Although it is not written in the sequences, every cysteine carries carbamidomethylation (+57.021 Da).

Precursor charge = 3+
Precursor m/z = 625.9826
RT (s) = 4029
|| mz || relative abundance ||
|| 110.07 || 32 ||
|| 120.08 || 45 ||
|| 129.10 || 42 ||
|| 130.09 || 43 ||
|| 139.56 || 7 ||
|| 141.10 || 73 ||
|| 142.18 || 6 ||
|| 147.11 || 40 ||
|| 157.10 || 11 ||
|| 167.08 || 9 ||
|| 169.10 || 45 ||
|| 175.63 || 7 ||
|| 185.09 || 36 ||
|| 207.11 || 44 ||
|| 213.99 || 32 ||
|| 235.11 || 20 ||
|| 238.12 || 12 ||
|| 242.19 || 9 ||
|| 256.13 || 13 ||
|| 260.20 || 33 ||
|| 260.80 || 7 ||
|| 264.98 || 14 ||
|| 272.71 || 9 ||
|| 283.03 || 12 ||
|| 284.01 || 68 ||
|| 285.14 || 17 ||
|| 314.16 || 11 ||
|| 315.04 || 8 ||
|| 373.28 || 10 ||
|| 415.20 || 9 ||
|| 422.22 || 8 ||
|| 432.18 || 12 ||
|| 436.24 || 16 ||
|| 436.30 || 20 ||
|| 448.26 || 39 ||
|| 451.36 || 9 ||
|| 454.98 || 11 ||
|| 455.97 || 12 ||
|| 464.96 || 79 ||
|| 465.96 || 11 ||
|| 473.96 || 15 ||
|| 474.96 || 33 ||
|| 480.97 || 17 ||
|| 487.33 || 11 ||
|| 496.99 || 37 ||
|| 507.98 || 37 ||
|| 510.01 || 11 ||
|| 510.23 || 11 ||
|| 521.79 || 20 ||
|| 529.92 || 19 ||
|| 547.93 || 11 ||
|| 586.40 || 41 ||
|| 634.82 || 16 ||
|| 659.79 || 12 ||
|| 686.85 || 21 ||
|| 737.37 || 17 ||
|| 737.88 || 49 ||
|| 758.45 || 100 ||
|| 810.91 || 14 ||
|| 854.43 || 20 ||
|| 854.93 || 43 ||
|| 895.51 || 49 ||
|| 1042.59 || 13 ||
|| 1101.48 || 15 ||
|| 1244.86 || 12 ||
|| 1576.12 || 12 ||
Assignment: APSFTSQDFHGDVNLLK, near certain, 99%
Modified residues: none
Theoretical neutral mass: 1874.9163 Da
Error: +5.2 ppm
Share of listed intensity explained: 58%
Bond coverage: 12 of 16
Protein's organism: Homo sapiens
Residues whose order the peaks leave open: A1-P2, S6-D8, G11-D12
Assigned peaks:
147.11: y_1
260.20: y_2
373.28: y_3
487.33: y_4
586.40: y_5
758.45: y_7
895.51: y_8
448.26: y_8^2
1042.59: y_9
521.79: y_9^2
686.85: y_12^2
737.37: y_13^2
810.91: y_14^2
854.43: y_15^2
169.10: b_2
256.13: b_3
129.10: y_1-18
130.09: y_1-17
242.19: y_2-18
634.82: y_11-17^2
238.12: b_3-18
1101.48: b_10-17
141.10: a_2
157.10: int. PS-28
167.08: int. PS-18
185.09: int. PS
207.11: int. SF-28
235.11: int. SF
285.14: int. FH
432.18: int. TSQD
110.07: imm. H
120.08: imm. F

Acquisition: This one is from Homo sapiens. Proteolysis was carried out with trypsin. Precursor fragmentation: HCD.